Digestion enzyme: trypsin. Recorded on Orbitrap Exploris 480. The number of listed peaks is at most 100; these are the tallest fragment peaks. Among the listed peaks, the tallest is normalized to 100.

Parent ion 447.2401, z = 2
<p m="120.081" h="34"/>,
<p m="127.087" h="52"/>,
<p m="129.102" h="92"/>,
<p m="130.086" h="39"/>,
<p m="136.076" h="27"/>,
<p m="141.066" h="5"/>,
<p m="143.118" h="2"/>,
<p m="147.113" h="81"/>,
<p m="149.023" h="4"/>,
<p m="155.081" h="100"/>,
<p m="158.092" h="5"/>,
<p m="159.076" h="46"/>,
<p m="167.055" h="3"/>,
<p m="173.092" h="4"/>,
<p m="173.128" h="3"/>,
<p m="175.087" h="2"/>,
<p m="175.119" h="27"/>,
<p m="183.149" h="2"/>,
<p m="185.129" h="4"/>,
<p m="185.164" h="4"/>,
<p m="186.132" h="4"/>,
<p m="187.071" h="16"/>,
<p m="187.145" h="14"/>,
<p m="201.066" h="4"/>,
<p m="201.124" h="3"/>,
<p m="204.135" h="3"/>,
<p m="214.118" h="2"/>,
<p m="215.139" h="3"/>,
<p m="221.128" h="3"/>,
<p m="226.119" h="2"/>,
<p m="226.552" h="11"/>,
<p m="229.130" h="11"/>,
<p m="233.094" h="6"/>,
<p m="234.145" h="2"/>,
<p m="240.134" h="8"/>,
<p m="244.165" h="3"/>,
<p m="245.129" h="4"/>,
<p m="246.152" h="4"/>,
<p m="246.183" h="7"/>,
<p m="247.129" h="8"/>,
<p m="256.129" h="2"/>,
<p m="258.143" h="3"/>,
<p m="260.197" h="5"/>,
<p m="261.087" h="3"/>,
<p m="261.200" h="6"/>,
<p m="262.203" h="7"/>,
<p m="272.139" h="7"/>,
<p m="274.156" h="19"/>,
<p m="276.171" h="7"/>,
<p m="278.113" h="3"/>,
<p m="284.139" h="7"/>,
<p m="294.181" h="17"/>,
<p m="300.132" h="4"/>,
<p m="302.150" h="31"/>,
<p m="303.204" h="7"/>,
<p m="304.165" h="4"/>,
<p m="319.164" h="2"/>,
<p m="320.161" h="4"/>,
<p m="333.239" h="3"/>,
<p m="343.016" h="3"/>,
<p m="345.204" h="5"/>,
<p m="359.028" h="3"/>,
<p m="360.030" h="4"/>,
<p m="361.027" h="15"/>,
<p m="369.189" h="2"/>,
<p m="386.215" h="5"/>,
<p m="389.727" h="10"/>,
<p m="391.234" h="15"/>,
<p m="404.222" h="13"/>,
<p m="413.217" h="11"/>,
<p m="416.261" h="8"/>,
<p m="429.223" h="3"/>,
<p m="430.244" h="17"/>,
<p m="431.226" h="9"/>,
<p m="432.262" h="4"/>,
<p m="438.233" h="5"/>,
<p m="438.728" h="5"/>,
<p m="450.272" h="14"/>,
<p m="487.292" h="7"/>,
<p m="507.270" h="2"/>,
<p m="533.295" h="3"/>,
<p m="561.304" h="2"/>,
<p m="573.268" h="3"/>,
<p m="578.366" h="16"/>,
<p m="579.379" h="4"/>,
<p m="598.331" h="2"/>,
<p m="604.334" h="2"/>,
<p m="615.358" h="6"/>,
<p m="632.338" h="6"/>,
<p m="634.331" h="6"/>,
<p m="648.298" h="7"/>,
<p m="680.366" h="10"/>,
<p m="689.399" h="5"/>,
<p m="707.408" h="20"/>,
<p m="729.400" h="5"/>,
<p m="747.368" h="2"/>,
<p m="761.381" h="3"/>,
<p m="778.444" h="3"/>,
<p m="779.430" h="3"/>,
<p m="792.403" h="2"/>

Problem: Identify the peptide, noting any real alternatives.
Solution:
1. DAEKFGVK	confident

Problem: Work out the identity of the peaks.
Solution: immonium F at 120.081; y1-H2O at 129.102; y1-NH3 at 130.086; y1 at 147.113; a2 at 159.076; b2 at 187.071; y2 at 246.183; y3 at 303.204; internal-FGV at 304.165; y6-H2O²⁺ at 345.204; y7²⁺ at 389.727; y4-H2O at 432.262; prec-H2O²⁺ at 438.233; prec-NH3²⁺ at 438.728; y4 at 450.272; b5-H2O at 573.268; y5 at 578.366; b6 at 648.298; y6-H2O at 689.399; y6 at 707.408; b7 at 747.368; y7 at 778.444

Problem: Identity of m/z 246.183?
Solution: The ion observed at m/z 246.183 is y2. It represents the last 2 residues (VK), charge 1+.

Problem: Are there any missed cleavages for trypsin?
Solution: No cut occurred after K4, so the count is 1.

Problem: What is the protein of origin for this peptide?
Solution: Phosphate propanoyltransferase (Ferpe_1605, H9UDS1), residues 132 to 139.

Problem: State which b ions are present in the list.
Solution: b2, b6 and b7.